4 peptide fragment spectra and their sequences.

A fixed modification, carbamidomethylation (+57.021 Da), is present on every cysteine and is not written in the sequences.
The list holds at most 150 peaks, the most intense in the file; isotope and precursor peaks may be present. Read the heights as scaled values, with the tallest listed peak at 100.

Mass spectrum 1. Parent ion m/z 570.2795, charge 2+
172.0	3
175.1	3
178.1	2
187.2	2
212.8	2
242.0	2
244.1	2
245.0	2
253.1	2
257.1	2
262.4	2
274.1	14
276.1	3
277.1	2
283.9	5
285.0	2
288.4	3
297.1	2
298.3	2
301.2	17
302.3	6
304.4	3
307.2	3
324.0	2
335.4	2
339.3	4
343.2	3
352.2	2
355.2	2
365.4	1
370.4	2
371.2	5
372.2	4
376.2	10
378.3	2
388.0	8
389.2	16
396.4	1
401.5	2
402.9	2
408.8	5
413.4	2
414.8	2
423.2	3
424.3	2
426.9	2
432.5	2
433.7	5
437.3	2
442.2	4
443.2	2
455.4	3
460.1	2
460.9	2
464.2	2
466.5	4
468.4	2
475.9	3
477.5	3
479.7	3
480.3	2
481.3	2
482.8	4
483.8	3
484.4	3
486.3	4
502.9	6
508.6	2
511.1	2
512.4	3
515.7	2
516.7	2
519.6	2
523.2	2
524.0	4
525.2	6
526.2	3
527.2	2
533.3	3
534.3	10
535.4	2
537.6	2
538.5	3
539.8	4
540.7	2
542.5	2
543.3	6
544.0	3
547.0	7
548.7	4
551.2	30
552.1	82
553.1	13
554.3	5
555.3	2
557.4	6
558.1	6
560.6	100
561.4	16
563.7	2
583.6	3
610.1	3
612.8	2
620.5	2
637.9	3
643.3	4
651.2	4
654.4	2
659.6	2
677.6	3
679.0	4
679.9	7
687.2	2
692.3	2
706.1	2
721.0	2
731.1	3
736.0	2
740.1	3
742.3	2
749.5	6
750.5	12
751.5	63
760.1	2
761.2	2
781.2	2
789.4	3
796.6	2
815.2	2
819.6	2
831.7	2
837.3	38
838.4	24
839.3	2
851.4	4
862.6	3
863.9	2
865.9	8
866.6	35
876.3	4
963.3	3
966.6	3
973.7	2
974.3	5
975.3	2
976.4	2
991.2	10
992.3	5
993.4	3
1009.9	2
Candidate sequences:
  ICDPPPGVER (very high)
Calculated monoisotopic mass: 1138.5441 Da
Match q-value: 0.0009
Measured neutral mass: 1138.544 Da
Residues whose order the peaks leave open: I1-C2, P6-E9
Assigned peaks: 175.1 -> y1; 557.4 -> y5; 654.4 -> y6; 751.5 -> y7; 376.2 -> y7^2+; 866.6 -> y8; 274.1 -> b2; 389.2 -> b3; 486.3 -> b4; 371.2 -> b3-18

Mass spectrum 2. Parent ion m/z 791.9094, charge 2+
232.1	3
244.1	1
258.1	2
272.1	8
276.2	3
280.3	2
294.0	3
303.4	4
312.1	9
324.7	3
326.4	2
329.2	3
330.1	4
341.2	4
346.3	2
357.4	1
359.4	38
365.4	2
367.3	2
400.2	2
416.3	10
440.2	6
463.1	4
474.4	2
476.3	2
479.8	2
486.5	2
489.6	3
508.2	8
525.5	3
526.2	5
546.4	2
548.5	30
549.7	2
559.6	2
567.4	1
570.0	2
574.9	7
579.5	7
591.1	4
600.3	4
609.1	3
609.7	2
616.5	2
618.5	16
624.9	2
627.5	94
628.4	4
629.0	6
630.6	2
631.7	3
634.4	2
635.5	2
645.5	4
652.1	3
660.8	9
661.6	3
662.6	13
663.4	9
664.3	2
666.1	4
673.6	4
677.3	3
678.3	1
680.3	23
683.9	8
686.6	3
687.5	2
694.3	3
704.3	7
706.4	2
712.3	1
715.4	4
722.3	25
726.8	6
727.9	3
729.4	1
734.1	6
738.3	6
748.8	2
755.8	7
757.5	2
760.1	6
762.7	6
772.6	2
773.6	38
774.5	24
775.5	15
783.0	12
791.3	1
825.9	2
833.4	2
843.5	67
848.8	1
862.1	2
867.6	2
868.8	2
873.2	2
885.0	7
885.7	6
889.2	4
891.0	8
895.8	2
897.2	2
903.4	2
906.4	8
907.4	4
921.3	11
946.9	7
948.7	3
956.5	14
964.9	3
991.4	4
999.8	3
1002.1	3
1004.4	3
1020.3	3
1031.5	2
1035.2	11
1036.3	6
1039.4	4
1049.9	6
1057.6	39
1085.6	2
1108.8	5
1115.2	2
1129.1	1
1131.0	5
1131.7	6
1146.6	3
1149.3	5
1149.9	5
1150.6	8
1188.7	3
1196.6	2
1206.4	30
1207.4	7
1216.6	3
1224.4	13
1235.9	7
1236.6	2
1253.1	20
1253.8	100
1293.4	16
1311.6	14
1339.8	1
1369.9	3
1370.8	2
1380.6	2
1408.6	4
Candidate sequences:
  ESIPVTLYTYGSPR (very high)
Calculated monoisotopic mass: 1581.8039 Da
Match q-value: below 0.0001
Measured neutral mass: 1581.804 Da
Residues whose order the peaks leave open: E1-I3, P4-V5, T9-Y10, P13-R14
Assigned peaks: 272.1 -> y2; 359.4 -> y3; 416.3 -> y4; 680.3 -> y6; 843.5 -> y7; 956.5 -> y8; 1057.6 -> y9; 1253.8 -> y11; 526.2 -> b5; 1224.4 -> b11; 1311.6 -> b12; 618.5 -> y11-18^2+; 312.1 -> b3-18; 508.2 -> b5-18; 722.3 -> b7-18; 627.5 -> b6 or y11^2+; 783.0 -> p-18^2+

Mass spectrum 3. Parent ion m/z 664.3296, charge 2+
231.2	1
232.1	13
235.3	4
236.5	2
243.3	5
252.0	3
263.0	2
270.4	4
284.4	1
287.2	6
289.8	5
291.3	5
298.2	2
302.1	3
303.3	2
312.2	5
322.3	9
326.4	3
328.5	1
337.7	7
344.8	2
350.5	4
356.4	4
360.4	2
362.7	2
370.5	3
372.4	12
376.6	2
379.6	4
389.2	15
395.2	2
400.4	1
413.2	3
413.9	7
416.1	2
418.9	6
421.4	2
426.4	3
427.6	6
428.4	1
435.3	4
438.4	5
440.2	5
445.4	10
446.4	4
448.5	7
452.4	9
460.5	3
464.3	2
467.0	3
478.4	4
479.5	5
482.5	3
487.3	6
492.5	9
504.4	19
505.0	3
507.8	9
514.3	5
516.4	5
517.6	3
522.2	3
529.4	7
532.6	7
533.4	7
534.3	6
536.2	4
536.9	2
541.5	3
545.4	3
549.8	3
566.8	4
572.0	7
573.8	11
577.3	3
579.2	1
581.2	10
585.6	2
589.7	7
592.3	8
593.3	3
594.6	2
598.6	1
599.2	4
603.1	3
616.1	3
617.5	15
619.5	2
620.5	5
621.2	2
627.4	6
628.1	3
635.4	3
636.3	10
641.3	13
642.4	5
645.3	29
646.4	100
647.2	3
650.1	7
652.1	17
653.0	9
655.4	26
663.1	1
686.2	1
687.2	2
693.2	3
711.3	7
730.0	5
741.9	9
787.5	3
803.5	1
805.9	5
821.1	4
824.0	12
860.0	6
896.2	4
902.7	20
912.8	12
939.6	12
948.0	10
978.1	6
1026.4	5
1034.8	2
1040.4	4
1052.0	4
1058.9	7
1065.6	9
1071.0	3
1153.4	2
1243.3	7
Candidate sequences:
  DFYDGLLDITR (very high)
Calculated monoisotopic mass: 1326.6456 Da
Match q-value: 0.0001
Measured neutral mass: 1326.645 Da
Residues whose order the peaks leave open: D1-F2, G5-L6, I9-R11
Assigned peaks: 389.2 -> y3; 504.4 -> y4; 617.5 -> y5; 787.5 -> y7; 902.7 -> y8; 1065.6 -> y9; 426.4 -> b3; 711.3 -> b6; 939.6 -> b8; 372.4 -> y3-17; 655.4 -> p-18^2+

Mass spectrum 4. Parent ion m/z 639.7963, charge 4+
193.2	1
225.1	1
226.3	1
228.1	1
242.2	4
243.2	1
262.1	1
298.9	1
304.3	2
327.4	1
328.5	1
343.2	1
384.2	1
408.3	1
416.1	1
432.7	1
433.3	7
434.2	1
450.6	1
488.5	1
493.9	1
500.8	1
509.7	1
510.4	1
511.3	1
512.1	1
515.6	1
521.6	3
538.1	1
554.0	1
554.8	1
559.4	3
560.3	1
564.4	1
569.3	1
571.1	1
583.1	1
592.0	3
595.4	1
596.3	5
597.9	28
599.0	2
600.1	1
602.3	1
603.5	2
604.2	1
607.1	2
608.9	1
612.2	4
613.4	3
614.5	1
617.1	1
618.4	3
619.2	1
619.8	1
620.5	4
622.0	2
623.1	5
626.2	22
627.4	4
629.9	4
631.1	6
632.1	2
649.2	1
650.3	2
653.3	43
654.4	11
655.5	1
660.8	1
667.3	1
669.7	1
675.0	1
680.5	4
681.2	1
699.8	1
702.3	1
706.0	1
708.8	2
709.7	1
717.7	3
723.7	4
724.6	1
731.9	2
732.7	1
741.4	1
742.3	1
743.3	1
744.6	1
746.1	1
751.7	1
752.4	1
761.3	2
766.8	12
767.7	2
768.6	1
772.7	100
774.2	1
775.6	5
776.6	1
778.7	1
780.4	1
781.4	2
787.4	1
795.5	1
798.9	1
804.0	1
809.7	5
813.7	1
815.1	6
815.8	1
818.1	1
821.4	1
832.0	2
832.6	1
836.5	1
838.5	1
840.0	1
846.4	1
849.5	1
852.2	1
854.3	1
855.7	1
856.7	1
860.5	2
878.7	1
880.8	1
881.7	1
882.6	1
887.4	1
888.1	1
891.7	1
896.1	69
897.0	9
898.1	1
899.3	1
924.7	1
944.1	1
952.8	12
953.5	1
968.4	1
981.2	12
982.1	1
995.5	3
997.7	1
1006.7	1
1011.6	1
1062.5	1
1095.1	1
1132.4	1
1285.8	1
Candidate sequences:
  IQFEWAAHNNHNVNDIGYEER (very high)
Calculated monoisotopic mass: 2555.1578 Da
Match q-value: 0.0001
Measured neutral mass: 2555.156 Da
Residues whose order the peaks leave open: I1-Q2, F3-E4, W5-A6, A7-V13, N14-D15, E20-R21
Assigned peaks: 304.3 -> y2; 433.3 -> y3; 596.3 -> y4; 653.3 -> y5; 995.5 -> y8; 680.5 -> y17^3+; 242.2 -> b2; 775.6 -> b6; 781.4 -> b13^2+; 896.1 -> b15^2+; 952.8 -> b16^2+; 981.2 -> b17^2+; 772.7 -> y19^3+ or b13-18^2+; 434.2 -> y3 iso1; 654.4 -> y5 iso1; 776.6 -> b6 iso1

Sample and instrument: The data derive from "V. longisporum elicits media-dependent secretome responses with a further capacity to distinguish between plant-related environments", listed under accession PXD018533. The specimen is from Verticillium longisporum. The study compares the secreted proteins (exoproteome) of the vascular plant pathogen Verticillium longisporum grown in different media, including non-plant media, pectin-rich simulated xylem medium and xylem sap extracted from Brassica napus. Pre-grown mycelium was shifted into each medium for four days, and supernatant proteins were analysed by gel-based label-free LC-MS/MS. Experimental condition: strain: Vl43; material: culture supernatant (exoproteome); medium: simulated xylem medium; time: 4 days in test medium after 4 days pre-culture. Proteins were digested with trypsin. How were the spectra acquired? On LTQ Orbitrap Velos, using CID. The fragment scans are low resolution (about ±0.5 m/z).